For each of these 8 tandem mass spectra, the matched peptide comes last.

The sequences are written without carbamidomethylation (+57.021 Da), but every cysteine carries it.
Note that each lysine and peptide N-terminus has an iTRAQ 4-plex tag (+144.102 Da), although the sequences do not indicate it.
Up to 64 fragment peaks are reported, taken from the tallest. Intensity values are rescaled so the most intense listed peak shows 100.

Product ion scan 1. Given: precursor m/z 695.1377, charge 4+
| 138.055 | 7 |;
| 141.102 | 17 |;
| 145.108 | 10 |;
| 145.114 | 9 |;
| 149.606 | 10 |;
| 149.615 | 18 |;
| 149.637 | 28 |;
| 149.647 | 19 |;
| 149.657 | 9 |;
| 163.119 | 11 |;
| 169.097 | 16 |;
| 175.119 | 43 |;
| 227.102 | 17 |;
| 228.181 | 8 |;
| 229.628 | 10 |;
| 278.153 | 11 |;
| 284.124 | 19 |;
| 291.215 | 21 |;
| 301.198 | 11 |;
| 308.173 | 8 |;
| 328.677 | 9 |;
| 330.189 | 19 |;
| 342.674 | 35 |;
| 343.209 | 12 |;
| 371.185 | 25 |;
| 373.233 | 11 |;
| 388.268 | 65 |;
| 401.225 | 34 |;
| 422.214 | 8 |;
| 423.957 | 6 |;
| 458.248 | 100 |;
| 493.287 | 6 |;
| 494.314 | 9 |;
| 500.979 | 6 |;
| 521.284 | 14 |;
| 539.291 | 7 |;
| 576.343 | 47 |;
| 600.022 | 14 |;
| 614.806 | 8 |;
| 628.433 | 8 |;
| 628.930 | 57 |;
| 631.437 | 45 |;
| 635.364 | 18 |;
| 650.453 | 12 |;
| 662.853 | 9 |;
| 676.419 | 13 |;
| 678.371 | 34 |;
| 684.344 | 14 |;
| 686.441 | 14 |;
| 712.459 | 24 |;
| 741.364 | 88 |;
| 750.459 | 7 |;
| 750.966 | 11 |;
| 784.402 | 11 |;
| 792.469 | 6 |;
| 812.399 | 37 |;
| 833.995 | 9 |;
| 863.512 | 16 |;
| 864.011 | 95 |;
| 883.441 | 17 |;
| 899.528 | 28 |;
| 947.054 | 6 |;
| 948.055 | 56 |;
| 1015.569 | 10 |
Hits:
  GQAGPEGAAPAPEEDKKPKPAR, 99%
Bond coverage: 15 of 21 | Order not fixed by the main ion series: G1-Q2, P5-E6, P12-E13, P18-K19, P20-A21
Peak assignments:
| m/z | ion |
|---|---|
| 458.25 | b4+ |
| 864.01 | y11++ |
| 741.36 | b7+ |
| 628.93 | y7++ |
| 948.06 | y13++ |
| 576.34 | y11+++ |
| 175.12 | y1+ |
| 812.40 | b8+ |
| 401.23 | b3+ |
| 899.53 | y12++ |
| 712.46 | y5+ |
| 284.12 | internal GPE |
| 330.19 | b2+ |
| 883.44 | b9+ |
| 141.10 | internal AP-CO |
| 227.10 | internal PE |
| 169.10 | internal AP |
| 684.34 | b6+ |
| 686.44 | y8++ |
| 600.02 | y12+++ |
| 343.21 | y3+ |
| 750.97 | y9++ |
| 784.40 | a8+ |
| 373.23 | a3+ |
| 145.11 | intact tag |
| 1015.57 | internal PEEDKK |
| 500.98 | y9+++ |

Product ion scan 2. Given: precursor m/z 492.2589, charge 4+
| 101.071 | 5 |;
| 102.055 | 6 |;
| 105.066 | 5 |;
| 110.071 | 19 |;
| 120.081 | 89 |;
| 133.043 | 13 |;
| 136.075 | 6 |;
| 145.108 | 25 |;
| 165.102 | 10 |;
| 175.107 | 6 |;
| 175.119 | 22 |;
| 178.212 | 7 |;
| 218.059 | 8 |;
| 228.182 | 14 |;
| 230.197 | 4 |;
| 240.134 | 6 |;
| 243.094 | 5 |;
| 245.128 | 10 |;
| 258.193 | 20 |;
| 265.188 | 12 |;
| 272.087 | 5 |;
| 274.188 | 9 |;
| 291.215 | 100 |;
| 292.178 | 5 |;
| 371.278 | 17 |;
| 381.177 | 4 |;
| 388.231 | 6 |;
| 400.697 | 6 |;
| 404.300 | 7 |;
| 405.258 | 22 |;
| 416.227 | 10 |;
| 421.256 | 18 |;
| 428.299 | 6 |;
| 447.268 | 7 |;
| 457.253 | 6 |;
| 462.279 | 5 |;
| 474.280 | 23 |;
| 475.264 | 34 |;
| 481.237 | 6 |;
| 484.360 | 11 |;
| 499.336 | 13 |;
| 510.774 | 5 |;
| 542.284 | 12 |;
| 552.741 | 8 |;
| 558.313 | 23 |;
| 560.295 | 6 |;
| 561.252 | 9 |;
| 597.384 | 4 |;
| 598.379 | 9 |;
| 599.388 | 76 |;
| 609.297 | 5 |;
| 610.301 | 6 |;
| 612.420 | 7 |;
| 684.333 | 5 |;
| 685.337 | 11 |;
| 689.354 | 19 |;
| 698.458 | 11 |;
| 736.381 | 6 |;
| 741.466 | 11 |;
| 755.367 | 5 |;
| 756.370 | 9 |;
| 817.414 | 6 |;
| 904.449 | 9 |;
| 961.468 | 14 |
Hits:
  LILDVFCGSQMHFVR, 99%
Bond coverage: 14 of 14 | Order not fixed by the main ion series: none
Peak assignments:
| m/z | ion |
|---|---|
| 120.08 | F immonium |
| 599.39 | b4+ |
| 145.11 | intact tag |
| 558.31 | y4+ |
| 175.12 | y1+ |
| 258.19 | b1+ |
| 110.07 | H immonium |
| 689.35 | y5+ |
| 421.26 | y3+ |
| 371.28 | b2+ |
| 961.47 | y8+ |
| 133.04 | C(cam) immonium |
| 484.36 | b3+ |
| 698.46 | b5+ |
| 904.45 | y7+ |
| 274.19 | y2+ |
| 561.25 | y9++ |
| 218.06 | internal CG |
| 552.74 | y9-NH3++ |
| 817.41 | y6+ |
| 481.24 | y8++ |
| 400.70 | y6-NH3++ |
| 101.07 | Q immonium |
| 230.20 | a1+ |

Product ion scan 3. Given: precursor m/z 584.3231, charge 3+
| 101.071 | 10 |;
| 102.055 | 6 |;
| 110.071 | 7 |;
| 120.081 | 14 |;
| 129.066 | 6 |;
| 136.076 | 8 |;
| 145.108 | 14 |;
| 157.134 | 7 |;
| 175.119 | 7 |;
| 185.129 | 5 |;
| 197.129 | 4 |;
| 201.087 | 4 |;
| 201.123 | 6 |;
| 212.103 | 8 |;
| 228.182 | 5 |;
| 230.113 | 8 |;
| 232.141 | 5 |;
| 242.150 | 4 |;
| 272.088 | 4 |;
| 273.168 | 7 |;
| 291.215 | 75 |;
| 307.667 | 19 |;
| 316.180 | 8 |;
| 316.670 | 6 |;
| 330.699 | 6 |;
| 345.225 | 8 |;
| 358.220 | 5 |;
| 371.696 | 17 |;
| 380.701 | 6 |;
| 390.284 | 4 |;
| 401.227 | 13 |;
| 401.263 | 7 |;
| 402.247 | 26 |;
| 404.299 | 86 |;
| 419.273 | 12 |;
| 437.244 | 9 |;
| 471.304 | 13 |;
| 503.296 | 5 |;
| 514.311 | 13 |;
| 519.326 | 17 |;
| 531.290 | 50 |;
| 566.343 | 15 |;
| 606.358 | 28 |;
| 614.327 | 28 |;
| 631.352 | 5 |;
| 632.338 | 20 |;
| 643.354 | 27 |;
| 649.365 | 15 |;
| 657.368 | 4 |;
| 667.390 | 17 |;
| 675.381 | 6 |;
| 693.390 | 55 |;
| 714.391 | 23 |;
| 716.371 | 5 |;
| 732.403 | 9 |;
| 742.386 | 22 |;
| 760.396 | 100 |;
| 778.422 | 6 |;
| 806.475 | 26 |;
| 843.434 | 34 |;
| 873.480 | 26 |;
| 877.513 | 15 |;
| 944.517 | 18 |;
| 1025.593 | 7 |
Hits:
  QQLEAELQTFQK, 99%
Bond coverage: 10 of 11 | Order not fixed by the main ion series: L7-Q8
Peak assignments:
| m/z | ion |
|---|---|
| 291.22 | y1+ |
| 843.43 | b6+ |
| 643.35 | b4+ |
| 402.25 | y2-NH3+ |
| 714.39 | b5+ |
| 667.39 | y4+ |
| 566.34 | y3+ |
| 145.11 | intact tag |
| 120.08 | F immonium |
| 401.23 | b2+ |
| 514.31 | b3+ |
| 419.27 | y2+ |
| 101.07 | Q immonium |
| 273.17 | b1+ |
| 401.26 | y2-H2O+ |
| 778.42 | y5-NH3+ |
| 102.06 | E immonium |

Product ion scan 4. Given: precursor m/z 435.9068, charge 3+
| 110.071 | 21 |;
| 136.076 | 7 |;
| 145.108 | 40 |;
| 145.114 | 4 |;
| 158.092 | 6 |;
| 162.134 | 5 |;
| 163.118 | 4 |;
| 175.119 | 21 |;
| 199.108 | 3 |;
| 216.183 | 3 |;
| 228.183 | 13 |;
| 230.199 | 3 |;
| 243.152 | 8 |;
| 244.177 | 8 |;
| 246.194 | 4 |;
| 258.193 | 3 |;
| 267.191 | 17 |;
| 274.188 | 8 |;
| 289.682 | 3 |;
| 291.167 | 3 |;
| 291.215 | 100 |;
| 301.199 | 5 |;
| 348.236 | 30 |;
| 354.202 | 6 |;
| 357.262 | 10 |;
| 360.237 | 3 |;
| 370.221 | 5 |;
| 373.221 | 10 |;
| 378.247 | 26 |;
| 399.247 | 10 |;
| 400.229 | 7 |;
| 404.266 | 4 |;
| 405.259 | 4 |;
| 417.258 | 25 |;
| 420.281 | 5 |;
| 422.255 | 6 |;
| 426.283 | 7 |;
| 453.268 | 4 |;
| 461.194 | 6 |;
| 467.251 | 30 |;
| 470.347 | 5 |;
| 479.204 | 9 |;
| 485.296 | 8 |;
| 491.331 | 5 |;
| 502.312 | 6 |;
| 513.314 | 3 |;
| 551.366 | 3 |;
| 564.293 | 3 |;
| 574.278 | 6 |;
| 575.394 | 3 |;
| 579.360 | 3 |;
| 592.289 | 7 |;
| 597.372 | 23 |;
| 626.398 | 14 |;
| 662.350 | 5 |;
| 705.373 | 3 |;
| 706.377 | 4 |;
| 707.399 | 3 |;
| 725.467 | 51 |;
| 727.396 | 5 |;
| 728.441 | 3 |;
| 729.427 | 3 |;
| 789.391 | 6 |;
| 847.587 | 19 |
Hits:
  LDPEEMKR, 90%
Bond coverage: 5 of 7 | Order not fixed by the main ion series: P3-E4, M6-K7
Peak assignments:
| m/z | ion |
|---|---|
| 145.11 | intact tag |
| 467.25 | y6++ |
| 175.12 | y1+ |
| 373.22 | b2+ |
| 354.20 | y4++ |
| 158.09 | y1-NH3+ |
| 258.19 | b1+ |
| 707.40 | y4+ |
| 289.68 | y3++ |
| 230.20 | a1+ |

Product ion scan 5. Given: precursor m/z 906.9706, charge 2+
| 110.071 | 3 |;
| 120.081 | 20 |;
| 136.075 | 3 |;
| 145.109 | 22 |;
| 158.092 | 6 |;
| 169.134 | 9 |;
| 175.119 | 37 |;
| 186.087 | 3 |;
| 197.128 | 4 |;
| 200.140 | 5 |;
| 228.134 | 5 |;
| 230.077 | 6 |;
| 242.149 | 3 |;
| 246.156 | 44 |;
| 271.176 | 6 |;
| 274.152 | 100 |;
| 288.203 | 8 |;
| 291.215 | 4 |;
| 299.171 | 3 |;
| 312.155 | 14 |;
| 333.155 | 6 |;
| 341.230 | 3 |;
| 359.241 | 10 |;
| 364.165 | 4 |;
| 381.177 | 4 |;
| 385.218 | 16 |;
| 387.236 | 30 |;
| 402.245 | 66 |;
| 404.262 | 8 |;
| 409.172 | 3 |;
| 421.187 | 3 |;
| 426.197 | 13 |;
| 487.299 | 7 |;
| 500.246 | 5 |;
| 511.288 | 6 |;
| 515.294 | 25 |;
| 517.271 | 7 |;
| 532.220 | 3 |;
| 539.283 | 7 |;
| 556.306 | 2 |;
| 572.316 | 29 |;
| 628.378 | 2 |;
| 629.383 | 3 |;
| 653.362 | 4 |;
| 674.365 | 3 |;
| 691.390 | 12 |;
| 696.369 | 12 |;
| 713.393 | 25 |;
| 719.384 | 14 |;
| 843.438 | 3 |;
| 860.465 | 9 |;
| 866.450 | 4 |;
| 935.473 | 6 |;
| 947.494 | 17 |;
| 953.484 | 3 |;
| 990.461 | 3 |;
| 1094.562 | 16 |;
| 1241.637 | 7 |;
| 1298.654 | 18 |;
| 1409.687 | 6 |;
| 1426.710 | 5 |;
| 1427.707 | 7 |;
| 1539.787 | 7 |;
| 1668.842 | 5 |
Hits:
  EIQGFFSFPVDNLR, 99%
Bond coverage: 12 of 13 | Order not fixed by the main ion series: P9-V10
Peak assignments:
| m/z | ion |
|---|---|
| 274.15 | b1+ |
| 402.25 | y3+ |
| 246.16 | a1+ |
| 175.12 | y1+ |
| 387.24 | b2+ |
| 572.32 | b4+ |
| 515.29 | b3+ |
| 713.39 | y6+ |
| 145.11 | intact tag |
| 120.08 | F immonium |
| 1298.65 | y11+ |
| 947.49 | y8+ |
| 1094.56 | y9+ |
| 385.22 | y3-NH3+ |
| 312.16 | internal PVD |
| 719.38 | b5+ |
| 426.20 | internal PVDN |
| 696.37 | y6-NH3+ |
| 691.39 | a5+ |
| 359.24 | a2+ |
| 860.47 | y7+ |
| 169.13 | internal PV-CO |
| 288.20 | y2+ |
| 487.30 | a3+ |
| 539.28 | internal PVDNL |
| 1539.79 | y13+ |
| 1241.64 | y10+ |
| 517.27 | y4+ |
| 1427.71 | y12+ M+1 |
| 1409.69 | y12-NH3+ |
| 935.47 | b7-H2O+ |
| 230.08 | internal DN |
| 333.16 | internal QGF |
| 271.18 | y2-NH3+ |
| 158.09 | y1-NH3+ |
| 1426.71 | y12+ |
| 200.14 | internal NL-CO |
| 228.13 | internal NL |
| 500.25 | y4-NH3+ |
| 197.13 | internal PV |
| 866.45 | b6+ |
| 242.15 | internal IQ |
| 953.48 | b7+ |
| 843.44 | y7-NH3+ |
| 299.17 | internal IQG |
| 186.09 | internal QG |

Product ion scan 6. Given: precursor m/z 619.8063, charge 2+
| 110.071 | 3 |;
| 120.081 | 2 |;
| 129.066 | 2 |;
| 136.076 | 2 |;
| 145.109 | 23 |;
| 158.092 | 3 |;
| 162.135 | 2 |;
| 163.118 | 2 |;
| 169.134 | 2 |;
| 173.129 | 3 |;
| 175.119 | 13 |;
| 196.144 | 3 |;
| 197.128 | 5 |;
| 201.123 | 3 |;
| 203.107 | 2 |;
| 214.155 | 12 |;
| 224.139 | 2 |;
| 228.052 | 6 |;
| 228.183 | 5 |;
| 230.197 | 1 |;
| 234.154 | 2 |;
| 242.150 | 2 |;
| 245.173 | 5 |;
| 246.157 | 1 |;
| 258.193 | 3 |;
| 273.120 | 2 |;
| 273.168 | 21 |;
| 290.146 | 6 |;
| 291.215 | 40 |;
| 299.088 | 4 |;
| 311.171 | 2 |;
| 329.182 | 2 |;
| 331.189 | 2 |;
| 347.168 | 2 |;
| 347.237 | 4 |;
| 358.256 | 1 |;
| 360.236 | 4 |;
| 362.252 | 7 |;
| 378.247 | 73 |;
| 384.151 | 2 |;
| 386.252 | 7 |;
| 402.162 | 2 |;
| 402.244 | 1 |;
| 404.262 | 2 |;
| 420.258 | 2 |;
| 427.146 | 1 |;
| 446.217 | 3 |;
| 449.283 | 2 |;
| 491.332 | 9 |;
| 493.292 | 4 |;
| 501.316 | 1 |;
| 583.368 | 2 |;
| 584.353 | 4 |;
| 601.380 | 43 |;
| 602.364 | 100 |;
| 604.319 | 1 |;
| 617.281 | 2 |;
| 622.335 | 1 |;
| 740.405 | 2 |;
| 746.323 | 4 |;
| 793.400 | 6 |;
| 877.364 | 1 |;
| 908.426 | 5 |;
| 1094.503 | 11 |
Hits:
  WDGNEMAK, 99%
Bond coverage: 6 of 7 | Order not fixed by the main ion series: G3-N4
Peak assignments:
| m/z | ion |
|---|---|
| 291.22 | y1+ |
| 145.11 | intact tag |
| 362.25 | y2+ |
| 793.40 | y6+ |
| 908.43 | y7+ |
| 493.29 | y3+ |
| 746.32 | b5+ |
| 446.22 | b2+ |
| 617.28 | b4+ |
| 331.19 | b1+ |
| 622.34 | y4+ |
| 877.36 | b6+ |
| 604.32 | y4-H2O+ |

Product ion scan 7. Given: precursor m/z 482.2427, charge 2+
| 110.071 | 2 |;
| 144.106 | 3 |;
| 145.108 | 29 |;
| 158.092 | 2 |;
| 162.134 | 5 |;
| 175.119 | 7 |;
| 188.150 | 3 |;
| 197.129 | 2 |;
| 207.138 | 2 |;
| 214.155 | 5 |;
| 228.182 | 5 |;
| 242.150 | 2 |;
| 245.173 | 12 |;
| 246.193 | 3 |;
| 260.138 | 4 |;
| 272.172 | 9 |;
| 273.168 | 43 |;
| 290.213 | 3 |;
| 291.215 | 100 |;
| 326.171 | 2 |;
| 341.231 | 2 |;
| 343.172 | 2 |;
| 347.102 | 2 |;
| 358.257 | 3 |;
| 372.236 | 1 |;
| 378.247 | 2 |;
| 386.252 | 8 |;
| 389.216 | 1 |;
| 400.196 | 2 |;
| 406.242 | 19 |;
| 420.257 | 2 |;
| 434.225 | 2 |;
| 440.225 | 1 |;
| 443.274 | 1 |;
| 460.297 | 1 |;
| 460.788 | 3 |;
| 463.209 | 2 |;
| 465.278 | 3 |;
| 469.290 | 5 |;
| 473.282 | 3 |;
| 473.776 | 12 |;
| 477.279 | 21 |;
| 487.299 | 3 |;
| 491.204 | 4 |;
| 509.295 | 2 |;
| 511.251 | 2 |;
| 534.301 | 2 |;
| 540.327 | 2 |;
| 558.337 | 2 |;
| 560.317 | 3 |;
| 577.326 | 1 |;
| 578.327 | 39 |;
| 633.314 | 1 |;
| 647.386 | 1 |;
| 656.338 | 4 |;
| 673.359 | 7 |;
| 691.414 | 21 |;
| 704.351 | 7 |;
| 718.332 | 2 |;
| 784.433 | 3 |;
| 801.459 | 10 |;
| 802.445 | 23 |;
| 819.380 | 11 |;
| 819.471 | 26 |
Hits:
  DACLNAR, 90%
Bond coverage: 5 of 6 | Order not fixed by the main ion series: L4-N5
Peak assignments:
| m/z | ion |
|---|---|
| 145.11 | intact tag |
| 175.12 | y1+ |
| 704.35 | y6+ |
| 491.20 | b3+ |
| 260.14 | b1+ |
| 473.28 | y4+ |
| 158.09 | y1-NH3+ |
| 343.17 | y3-NH3+ |
| 463.21 | a3+ |
| 718.33 | b5+ |
| 633.31 | y5+ |

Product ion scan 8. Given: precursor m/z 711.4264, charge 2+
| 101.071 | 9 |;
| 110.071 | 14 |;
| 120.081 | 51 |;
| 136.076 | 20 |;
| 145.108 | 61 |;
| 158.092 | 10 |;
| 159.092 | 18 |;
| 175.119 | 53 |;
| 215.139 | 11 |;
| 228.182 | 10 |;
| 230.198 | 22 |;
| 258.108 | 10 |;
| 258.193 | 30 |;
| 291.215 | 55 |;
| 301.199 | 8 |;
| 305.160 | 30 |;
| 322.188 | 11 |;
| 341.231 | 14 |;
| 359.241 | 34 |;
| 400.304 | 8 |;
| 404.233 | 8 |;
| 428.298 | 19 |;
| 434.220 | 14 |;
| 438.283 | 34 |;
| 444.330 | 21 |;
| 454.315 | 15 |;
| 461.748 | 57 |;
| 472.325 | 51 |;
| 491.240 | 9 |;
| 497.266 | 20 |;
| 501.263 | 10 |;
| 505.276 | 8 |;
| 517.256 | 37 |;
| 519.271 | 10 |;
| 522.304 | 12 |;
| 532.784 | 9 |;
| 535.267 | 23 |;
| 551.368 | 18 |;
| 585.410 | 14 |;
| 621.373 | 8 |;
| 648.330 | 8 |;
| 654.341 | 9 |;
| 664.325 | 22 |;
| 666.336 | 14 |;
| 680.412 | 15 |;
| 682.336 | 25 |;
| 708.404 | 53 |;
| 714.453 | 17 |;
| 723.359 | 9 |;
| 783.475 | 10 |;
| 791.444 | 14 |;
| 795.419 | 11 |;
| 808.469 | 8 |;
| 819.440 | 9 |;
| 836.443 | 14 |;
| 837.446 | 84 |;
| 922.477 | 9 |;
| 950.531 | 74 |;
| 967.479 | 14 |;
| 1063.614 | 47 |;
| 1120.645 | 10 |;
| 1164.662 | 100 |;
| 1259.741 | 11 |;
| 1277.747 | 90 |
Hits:
  LTLIESVSLFR, 99%
Bond coverage: 9 of 10 | Order not fixed by the main ion series: S8-L9
Peak assignments:
| m/z | ion |
|---|---|
| 1164.66 | y10+ |
| 837.45 | y7+ |
| 950.53 | y8+ |
| 145.11 | intact tag |
| 175.12 | y1+ |
| 708.40 | y6+ |
| 120.08 | F immonium |
| 472.33 | b3+ |
| 1063.61 | y9+ |
| 359.24 | b2+ |
| 258.19 | b1+ |
| 305.16 | y2-NH3+ |
| 230.20 | a1+ |
| 444.33 | a3+ |
| 714.45 | b5+ |
| 454.32 | b3-H2O+ |
| 585.41 | b4+ |
| 341.23 | b2-H2O+ |
| 522.30 | y4+ |
| 322.19 | y2+ |
| 215.14 | internal TL |
| 158.09 | y1-NH3+ |
| 783.48 | b6-H2O+ |
| 819.44 | y7-H2O+ |
| 505.28 | y4-NH3+ |
| 621.37 | y5+ |

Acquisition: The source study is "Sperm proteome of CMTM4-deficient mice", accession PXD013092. Origin (species): Mus musculus. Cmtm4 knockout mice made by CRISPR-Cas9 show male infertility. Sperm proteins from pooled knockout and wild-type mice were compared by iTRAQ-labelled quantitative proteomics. Recorded for this sample: material: sperm; itraq mix: Cmtm4 knockout and wild type. Protein digestion was performed with trypsin. Data were collected on Q Exactive.